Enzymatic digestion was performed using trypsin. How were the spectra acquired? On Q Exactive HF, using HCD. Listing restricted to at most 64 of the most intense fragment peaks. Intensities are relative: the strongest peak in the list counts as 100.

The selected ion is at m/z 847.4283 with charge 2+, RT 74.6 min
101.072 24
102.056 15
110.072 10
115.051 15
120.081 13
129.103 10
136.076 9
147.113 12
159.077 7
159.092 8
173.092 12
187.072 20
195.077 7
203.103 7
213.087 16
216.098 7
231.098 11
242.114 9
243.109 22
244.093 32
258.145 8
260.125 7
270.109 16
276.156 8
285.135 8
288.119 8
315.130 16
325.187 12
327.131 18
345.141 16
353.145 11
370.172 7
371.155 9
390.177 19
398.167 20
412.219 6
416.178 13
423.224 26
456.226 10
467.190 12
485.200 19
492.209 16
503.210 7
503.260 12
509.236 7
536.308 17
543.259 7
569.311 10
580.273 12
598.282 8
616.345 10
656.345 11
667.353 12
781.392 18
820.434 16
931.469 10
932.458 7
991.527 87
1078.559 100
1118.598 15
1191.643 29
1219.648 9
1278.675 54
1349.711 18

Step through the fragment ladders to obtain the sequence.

With a charge of 2+, the precursor at m/z 847.4283 amounts to 1692.842 Da as a neutral molecule.

y-ion series, C-terminus onward, starting at 19.018 (water plus a proton):
y1 147.113: +128.095 = K
y2 276.156: +129.043 = E
y3 423.224: +147.068 = F
y4 536.308: +113.084 = L/I
y5 667.353: +131.045 = M
y6 781.392: +114.039 = N
y8 991.527: +210.135 = a gap that may be L/I + P (this step gives no order)
y9 1078.559: +87.032 = S
y10 1191.643: +113.084 = L/I
y11 1278.675: +87.032 = S
y12 1349.711: +71.036 = A
Between the last y ion and the whole peptide (MH+): 344.14 = a stretch that the mass alone does not identify

b-ion series, N-terminus onward, starting at 1.007 (a proton):
b? 115.051: +114.044 = maybe N, or G + G
b? 244.093: +129.042 = E
b? 345.141: +101.048 = T
b? 416.178: +71.037 = A
b? 503.210: +87.032 = S

Reading, N- to C-terminus: (114.044 Da)ETASLS(210.135 Da)NMLFEK (unresolved stretches are given as masses). L is written for L/I.

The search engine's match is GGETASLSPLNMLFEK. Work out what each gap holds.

114.044 = GG (calculated 114.043)
210.135 = PL (calculated 210.137)
The peptide's calculated mass is 1692.839 Da.

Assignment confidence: 99%
Peak labels: 102.056 imm. E, 115.051 b(2)+, 120.081 imm. F, 129.103 y(1)-H2O+, 147.113 y(1)+, 159.077 int(AS), 173.092 int(TA), 187.072 int(GE), 203.103 int(ET-CO), 213.087 int(ET-H2O), 216.098 a(3)+, 231.098 int(ET), 242.114 int(TAS-H2O), 244.093 b(3)+, 258.145 y(2)-H2O+, 260.125 int(TAS), 270.109 int(GET-H2O), 276.156 y(2)+, 288.119 int(GET), 325.187 int(PLN), 327.131 b(4)-H2O+, 345.141 b(4)+, 398.167 b(5)-H2O+, 412.219 int(SPLN), 416.178 b(5)+, 423.224 y(3)+, 456.226 int(PLNM), 485.200 b(6)-H2O+, 503.210 b(6)+, 536.308 y(4)+, 569.311 int(PLNML), 598.282 b(7)-H2O+, 667.353 y(5)+, 781.392 y(6)+, 991.527 y(8)+, 1078.559 y(9)+, 1191.643 y(10)+, 1278.675 y(11)+, 1349.711 y(12)+